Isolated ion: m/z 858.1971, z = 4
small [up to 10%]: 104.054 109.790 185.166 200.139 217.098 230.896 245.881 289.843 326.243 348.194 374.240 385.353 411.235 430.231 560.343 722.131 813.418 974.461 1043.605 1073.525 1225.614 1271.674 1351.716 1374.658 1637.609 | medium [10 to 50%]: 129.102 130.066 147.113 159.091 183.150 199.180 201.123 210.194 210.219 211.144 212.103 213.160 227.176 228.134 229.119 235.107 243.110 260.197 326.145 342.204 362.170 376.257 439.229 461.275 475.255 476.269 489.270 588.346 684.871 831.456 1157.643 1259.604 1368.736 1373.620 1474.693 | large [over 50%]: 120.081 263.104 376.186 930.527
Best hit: FDILVPITEFDRDVWNTPNNIVNQLSELK
Estimated probability: 0.90
Close rivals: none found
Modified residues: none; Molecular formula: C156H241N39O48; Monoisotopic mass: 3428.7616 Da; Share of listed intensity explained: 78%; Backbone bonds with an ion: 13 of 28; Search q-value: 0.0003; Source protein: D-alanyl carrier protein (dltC, P39579); Location: 50-78; Protein's organism: Bacillus subtilis; Stretches of unproven order: F1-D2, P6-T17, N23-L25, S26-E27
Peak assignments: immonium F (120.081), y1-H2O (129.102), y1 (147.113), immonium W (159.091), int(PI-CO) (183.150), int(LV-CO) (185.166), int(IL-CO) (199.180), int(NI-CO) (200.139), int(LS) (201.123), int(PI) (211.144), int(PN) (212.103), int(LV) (213.160), int(IL) (227.176), int(NI) (228.134), int(DI) (229.119), a2 (235.107), int(NQ) (243.110), y2 (260.197), b2 (263.104), int(PNN) (326.145), int(ILV) (326.243), int(DIL) (342.204), a3 (348.194), b3 (376.186), int(PNNI) (439.229), a4 (461.275), y4 (476.269), b4 (489.270), a5 (560.343), b5 (588.346), y12++ (684.871), y7 (831.456), y8 (930.527), y9 (1043.605), y10 (1157.643), y11 (1271.674), y12-NH3 (1351.716), y12 (1368.736)

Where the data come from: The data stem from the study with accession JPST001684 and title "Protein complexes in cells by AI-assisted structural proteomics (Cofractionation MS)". Taxonomy: Bacillus subtilis subsp. subtilis str. 168. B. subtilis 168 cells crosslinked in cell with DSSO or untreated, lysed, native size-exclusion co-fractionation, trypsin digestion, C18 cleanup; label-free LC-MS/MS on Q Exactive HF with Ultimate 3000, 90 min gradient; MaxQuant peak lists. The sample: strain: 168. Protease used: trypsin.